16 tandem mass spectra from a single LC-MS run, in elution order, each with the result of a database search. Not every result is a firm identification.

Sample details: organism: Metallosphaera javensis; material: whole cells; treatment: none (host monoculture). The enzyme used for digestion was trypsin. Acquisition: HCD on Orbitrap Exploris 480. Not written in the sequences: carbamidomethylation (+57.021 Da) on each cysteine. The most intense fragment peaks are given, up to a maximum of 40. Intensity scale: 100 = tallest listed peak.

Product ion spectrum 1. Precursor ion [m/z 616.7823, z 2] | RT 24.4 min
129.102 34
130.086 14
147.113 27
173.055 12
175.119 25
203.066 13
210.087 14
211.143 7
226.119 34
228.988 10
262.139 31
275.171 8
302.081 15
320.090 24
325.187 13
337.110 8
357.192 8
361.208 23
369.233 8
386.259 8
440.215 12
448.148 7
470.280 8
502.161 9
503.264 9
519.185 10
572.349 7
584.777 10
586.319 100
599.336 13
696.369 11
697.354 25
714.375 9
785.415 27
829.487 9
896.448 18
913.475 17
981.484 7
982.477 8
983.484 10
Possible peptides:
1) N(+0.98)GM(+15.99)QAQPQVDK, high
Calculated monoisotopic mass: 1231.5503 Da | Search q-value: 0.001
Assignments: 129.102 y_1-H2O; 130.086 y_1-NH3; 147.113 y_1; 173.055 b_2; 226.119 int QP; 262.139 y_2; 302.081 b_3-H2O; 320.090 b_3; 325.187 int PQV; 361.208 y_3; 440.215 int PQVD; 448.148 b_4; 502.161 b_5-NH3; 519.185 b_5; 586.319 y_5; 696.369 y_6-H2O; 697.354 y_6-NH3; 714.375 y_6; 785.415 y_7; 896.448 y_8-NH3; 913.475 y_8

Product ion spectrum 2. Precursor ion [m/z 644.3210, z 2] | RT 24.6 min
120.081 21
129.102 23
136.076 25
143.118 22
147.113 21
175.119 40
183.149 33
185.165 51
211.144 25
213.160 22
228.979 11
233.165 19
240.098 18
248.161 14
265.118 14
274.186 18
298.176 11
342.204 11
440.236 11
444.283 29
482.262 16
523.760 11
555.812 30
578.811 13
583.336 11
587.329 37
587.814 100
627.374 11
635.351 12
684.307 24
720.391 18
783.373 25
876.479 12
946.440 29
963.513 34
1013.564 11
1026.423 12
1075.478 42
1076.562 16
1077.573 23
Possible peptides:
1) VIEYVEDQHR, high
Calculated monoisotopic mass: 1286.6255 Da | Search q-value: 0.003
Assignments: 136.076 imm. Y; 175.119 y_1; 185.165 a_2; 213.160 b_2; 342.204 b_3; 440.236 y_3; 684.307 y_5; 783.373 y_6; 946.440 y_7; 1075.478 y_8

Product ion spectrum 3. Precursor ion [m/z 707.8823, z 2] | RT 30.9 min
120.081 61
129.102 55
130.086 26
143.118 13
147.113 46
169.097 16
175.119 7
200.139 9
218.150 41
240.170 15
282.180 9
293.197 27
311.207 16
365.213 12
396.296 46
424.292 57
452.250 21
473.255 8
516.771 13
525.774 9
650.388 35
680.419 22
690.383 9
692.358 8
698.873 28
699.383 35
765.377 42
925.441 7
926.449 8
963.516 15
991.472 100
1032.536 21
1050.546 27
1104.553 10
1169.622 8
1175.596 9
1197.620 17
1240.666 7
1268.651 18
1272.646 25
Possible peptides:
1) K(+14.02)PAIPEPSESFAK, fairly high
Calculated monoisotopic mass: 1413.7504 Da | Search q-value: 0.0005
Assignments: 120.081 imm. F; 129.102 y_1-H2O; 130.086 y_1-NH3; 147.113 y_1; 169.097 int PA; 200.139 y_2-H2O; 218.150 y_2; 240.170 b_2; 282.180 int PAI; 293.197 b_3-H2O; 311.207 b_3; 396.296 a_4; 424.292 b_4; 452.250 y_4; 473.255 b_9-H2O++; 516.771 b_10-H2O++; 525.774 b_10++; 650.388 b_6; 698.873 precursor-H2O++; 765.377 y_7; 963.516 b_9; 991.472 y_9; 1032.536 b_10-H2O; 1050.546 b_10; 1104.553 y_10; 1169.622 a_11; 1175.596 y_11; 1197.620 b_11; 1268.651 b_12; 1272.646 y_12

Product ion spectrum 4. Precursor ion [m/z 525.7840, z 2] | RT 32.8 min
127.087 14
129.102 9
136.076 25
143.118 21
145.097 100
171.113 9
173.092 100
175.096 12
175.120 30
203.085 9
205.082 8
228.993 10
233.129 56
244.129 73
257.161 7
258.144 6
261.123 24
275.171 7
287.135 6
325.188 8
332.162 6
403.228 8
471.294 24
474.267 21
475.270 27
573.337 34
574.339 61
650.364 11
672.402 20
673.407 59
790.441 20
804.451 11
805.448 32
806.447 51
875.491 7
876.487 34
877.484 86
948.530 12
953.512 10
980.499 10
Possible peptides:
1) PYAFTPVQK, fairly high
Calculated monoisotopic mass: 1049.5546 Da | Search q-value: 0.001
Assignments: 129.102 y_1-H2O; 136.076 imm. Y; 233.129 a_2; 257.161 y_2-H2O; 258.144 y_2-NH3; 261.123 b_2; 275.171 y_2; 332.162 b_3; 471.294 y_4; 790.441 y_7; 953.512 y_8

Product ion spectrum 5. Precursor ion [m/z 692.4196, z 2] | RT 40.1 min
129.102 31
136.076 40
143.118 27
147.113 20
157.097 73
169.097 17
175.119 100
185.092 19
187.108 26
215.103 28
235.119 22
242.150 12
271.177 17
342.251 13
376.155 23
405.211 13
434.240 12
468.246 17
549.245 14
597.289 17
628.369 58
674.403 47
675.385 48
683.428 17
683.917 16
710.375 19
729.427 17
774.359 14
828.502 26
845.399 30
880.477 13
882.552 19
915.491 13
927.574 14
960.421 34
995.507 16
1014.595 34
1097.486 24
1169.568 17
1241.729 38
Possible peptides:
1) K(+14.02)GGLSVVQVVVER, fairly high
Calculated monoisotopic mass: 1382.8245 Da | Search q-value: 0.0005
Assignments: 175.119 y_1; 683.428 precursor-H2O++; 683.917 precursor-NH3++; 729.427 y_6; 828.502 y_7; 882.552 b_9; 927.574 y_8; 1014.595 y_9; 1241.729 y_12

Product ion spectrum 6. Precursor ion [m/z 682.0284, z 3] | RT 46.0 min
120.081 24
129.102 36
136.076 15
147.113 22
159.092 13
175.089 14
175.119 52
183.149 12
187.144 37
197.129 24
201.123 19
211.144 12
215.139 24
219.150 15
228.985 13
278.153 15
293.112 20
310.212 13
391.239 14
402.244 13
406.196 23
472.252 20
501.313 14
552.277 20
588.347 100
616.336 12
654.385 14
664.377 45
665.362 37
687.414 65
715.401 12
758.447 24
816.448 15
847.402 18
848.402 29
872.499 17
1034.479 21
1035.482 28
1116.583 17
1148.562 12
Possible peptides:
1) LTLW(+15.99)GNQGDEVKEGQIIK, very low
Assignments: 129.102 y_1-H2O; 147.113 y_1; 159.092 imm. W; 187.144 y_3++; 197.129 b_2-H2O; 215.139 b_2; 310.212 b_3-H2O; 687.414 y_6

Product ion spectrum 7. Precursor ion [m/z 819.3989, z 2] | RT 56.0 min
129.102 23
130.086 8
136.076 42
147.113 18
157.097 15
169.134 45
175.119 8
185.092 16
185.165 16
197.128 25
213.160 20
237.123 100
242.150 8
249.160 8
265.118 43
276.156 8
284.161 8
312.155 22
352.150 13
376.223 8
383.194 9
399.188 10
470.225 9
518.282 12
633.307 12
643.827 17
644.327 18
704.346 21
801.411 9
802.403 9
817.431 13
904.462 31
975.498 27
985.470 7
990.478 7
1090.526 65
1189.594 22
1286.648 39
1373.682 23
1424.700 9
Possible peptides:
1) TYSPVDASLAN(+0.98)ELEK, high
Calculated monoisotopic mass: 1636.7832 Da | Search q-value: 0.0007
Assignments: 129.102 y_1-H2O; 130.086 y_1-NH3; 136.076 imm. Y; 147.113 y_1; 157.097 int SP-CO; 169.134 int PV-CO; 185.092 int SP; 197.128 int PV; 237.123 a_2; 265.118 b_2; 276.156 y_2; 284.161 int SPV; 312.155 int PVD; 352.150 b_3; 383.194 int PVDA; 399.188 int SPVD; 470.225 int PVDAS; 518.282 y_4; 633.307 y_5; 643.827 y_12++; 644.327 y_12++ isotope; 704.346 y_6; 817.431 y_7; 904.462 y_8; 975.498 y_9; 1090.526 y_10; 1189.594 y_11; 1286.648 y_12; 1373.682 y_13

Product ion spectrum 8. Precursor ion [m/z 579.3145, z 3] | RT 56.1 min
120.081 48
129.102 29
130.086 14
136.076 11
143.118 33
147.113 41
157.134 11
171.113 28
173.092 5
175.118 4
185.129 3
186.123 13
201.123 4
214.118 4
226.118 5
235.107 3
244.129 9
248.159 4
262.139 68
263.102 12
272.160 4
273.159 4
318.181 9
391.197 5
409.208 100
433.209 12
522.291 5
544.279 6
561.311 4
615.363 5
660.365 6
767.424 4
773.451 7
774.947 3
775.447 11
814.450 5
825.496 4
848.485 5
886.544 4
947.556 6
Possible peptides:
1) TTDLSSK(+14.02)DVVESLLSK, very low
2) TTD(+14.02)LSSKDVVESLLSK, very low
3) TTDLSSKD(+14.02)VVESLLSK, very low
Assignments, taking the likeliest candidate: 129.102 y_1-H2O; 130.086 y_1-NH3; 147.113 y_1; 767.424 y_14++; 775.447 y_7

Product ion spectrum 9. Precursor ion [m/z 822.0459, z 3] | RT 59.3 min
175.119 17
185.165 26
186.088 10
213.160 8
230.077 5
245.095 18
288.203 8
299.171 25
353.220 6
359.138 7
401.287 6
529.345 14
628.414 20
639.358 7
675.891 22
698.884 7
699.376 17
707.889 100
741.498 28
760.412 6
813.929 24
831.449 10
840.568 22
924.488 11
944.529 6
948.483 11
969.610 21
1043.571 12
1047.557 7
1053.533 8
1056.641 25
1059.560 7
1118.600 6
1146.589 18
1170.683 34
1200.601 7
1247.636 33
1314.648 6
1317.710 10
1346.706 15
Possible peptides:
1) IVGGN(+0.98)GAGTGSM(+15.99)MNFEGDIHDVLR, fairly high
Calculated monoisotopic mass: 2463.1159 Da
Assignments: 175.119 y_1; 185.165 a_2; 213.160 b_2; 288.203 y_2; 639.358 y_5; 924.488 y_8; 1053.533 y_9; 1200.601 y_10; 1314.648 y_11

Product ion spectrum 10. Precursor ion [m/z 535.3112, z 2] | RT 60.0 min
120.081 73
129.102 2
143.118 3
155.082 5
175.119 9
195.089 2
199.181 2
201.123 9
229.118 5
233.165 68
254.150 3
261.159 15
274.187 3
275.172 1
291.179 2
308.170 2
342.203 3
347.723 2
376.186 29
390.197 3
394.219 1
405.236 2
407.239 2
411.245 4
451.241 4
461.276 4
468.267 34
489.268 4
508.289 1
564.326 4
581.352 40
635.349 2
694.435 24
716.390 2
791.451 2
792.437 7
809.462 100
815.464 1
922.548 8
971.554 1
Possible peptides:
1) FIDILGHVR, high
Calculated monoisotopic mass: 1068.6080 Da | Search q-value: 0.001
Assignments: 120.081 imm. F; 175.119 y_1; 195.089 int GH; 201.123 int ID-CO; 229.118 int ID; 233.165 a_2; 261.159 b_2; 274.187 y_2; 291.179 y_5++; 308.170 int LGH; 342.203 int IDI; 347.723 y_6++; 376.186 b_3; 394.219 y_3-NH3; 405.236 y_7++; 407.239 int LGHV; 411.245 y_3; 451.241 y_4-NH3; 461.276 a_4; 468.267 y_4; 489.268 b_4; 564.326 y_5-NH3; 581.352 y_5; 694.435 y_6; 791.451 y_7-H2O; 792.437 y_7-NH3; 809.462 y_7; 922.548 y_8

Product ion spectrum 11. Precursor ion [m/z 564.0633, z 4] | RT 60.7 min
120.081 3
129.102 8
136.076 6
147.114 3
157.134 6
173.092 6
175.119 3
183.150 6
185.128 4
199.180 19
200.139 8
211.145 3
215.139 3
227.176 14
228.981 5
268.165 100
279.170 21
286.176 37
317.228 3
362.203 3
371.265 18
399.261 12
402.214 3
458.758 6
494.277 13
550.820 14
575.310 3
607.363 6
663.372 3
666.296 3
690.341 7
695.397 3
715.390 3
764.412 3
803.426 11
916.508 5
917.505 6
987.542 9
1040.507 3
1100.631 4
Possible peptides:
1) NLKPLEESEIIAIIDEEK(+14.02)R, fairly high
Calculated monoisotopic mass: 2252.2264 Da | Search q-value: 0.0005
Assignments: 175.119 y_1; 200.139 a_2; 317.228 y_2; 402.214 y_6++; 458.758 y_7++; 494.277 y_8++; 550.820 y_9++; 575.310 y_4; 607.363 y_10++; 663.372 y_11-NH3++; 690.341 y_5; 695.397 b_6; 715.390 y_12++; 803.426 y_6; 916.508 y_7; 917.505 y_7 isotope; 987.542 y_8; 1100.631 y_9

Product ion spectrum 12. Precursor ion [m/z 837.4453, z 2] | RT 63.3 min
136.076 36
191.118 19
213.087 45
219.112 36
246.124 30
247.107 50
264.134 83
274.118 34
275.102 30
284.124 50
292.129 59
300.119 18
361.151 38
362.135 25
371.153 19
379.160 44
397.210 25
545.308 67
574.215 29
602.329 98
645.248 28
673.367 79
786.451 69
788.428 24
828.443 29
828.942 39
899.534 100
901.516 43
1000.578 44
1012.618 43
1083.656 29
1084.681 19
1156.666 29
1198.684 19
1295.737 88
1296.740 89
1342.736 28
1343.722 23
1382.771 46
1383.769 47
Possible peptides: unknown

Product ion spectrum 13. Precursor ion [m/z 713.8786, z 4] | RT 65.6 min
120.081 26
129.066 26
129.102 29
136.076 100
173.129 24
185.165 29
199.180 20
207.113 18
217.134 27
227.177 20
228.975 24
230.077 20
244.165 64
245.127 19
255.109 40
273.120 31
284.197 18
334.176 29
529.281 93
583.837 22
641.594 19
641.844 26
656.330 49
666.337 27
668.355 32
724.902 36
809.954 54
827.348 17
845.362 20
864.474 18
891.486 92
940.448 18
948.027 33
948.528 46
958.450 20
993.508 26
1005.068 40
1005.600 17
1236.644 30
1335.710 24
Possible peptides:
1) AGGSIN(+0.98)DTQLIYGIIVDKEVVHPGMPK, low
2) AGGSINDTQ(+0.98)LIYGIIVDKEVVHPGMPK, very low
Assignments, taking the likeliest candidate: 129.066 b_2; 129.102 y_1-H2O; 136.076 imm. Y; 199.180 int LI-CO; 227.177 int LI; 244.165 y_2; 245.127 a_4; 255.109 b_4-H2O; 273.120 b_4; 284.197 int GII; 334.176 int IYG; 529.281 y_5; 666.337 y_6; 668.355 y_12++; 724.902 y_13++; 809.954 y_15++; 827.348 b_9-H2O; 845.362 b_9; 864.474 y_8; 891.486 y_16++; 940.448 b_10-H2O; 948.027 y_17++; 948.528 y_17++ isotope; 958.450 b_10; 993.508 y_9; 1236.644 y_11; 1335.710 y_12

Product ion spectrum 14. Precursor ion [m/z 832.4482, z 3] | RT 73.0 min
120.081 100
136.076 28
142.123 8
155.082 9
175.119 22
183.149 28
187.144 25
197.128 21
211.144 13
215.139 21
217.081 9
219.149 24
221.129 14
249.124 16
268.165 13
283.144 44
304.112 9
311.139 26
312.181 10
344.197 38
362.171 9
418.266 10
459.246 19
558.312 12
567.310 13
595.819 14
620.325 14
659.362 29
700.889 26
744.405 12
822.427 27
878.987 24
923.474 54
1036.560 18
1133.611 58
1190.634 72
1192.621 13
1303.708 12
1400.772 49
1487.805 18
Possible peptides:
1) FYISVEPLNDKTIELISN(+0.98)GTIK, low
Assignments: 120.081 imm. F; 136.076 imm. Y; 283.144 a_2; 311.139 b_2; 418.266 y_4; 620.325 y_6; 878.987 y_16++; 1036.560 y_19++

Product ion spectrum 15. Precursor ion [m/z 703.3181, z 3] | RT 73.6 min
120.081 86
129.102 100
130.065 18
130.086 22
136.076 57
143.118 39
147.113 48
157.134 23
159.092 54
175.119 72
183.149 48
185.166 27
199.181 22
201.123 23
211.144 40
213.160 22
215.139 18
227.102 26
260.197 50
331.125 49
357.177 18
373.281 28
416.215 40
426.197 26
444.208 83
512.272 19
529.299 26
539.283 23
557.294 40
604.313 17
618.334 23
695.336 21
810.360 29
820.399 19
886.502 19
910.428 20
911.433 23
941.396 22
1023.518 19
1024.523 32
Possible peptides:
1) GVDKDLYDM(+15.99)IMDIYEDR with an M+1 precursor, medium
Assignments: 129.102 a_2; 136.076 imm. Y; 175.119 y_1; 695.336 y_5; 810.360 y_6; 941.396 y_7

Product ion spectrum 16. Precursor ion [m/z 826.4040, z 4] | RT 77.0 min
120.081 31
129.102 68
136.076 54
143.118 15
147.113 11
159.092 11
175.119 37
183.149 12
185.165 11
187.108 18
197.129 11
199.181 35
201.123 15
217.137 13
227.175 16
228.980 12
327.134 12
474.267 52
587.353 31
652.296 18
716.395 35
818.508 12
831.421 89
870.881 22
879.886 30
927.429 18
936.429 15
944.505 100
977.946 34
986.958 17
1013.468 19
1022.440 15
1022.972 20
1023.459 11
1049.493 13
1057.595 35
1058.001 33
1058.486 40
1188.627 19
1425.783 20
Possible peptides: unknown